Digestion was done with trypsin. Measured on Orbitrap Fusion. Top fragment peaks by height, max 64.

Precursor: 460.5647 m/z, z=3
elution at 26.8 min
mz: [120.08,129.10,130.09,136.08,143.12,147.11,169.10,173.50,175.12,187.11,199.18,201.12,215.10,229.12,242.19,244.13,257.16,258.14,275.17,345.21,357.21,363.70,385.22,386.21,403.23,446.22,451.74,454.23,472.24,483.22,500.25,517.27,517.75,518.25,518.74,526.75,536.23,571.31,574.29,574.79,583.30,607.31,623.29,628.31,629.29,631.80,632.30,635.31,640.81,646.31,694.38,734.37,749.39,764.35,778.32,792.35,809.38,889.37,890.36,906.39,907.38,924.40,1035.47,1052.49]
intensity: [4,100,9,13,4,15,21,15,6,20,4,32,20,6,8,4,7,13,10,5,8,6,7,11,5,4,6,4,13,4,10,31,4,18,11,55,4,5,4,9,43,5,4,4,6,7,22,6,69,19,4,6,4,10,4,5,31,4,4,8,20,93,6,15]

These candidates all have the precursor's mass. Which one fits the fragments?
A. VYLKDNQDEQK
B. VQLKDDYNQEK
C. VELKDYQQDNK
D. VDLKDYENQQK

D, that is, VDLKDYENQQK.

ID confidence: very high
Assignments: [(129.10, "y1-H2O"), (130.09, "y1-NH3"), (136.08, "imm Y"), (147.11, "y1"), (187.11, "a2"), (201.12, "internal-DL-CO"), (215.10, "b2"), (229.12, "internal-DL"), (242.19, "internal-LK"), (244.13, "internal-KD"), (257.16, "y2-H2O"), (258.14, "y2-NH3"), (275.17, "y2"), (357.21, "internal-DLK"), (385.22, "y3-H2O"), (386.21, "y3-NH3"), (403.23, "y3"), (472.24, "internal-DLKD"), (500.25, "y4-NH3"), (517.27, "y4"), (517.75, "y8-H2O++"), (526.75, "y8++"), (536.23, "internal-KDYE"), (571.31, "b5"), (574.29, "y9-H2O++"), (574.79, "y9-NH3++"), (583.30, "y9++"), (628.31, "y5-H2O"), (629.29, "y5-NH3"), (631.80, "y10-H2O++"), (632.30, "y10-NH3++"), (640.81, "y10++"), (646.31, "y5"), (734.37, "b6"), (792.35, "y6-NH3"), (809.38, "y6"), (906.39, "y7-H2O"), (907.38, "y7-NH3"), (924.40, "y7"), (1035.47, "y8-NH3"), (1052.49, "y8")]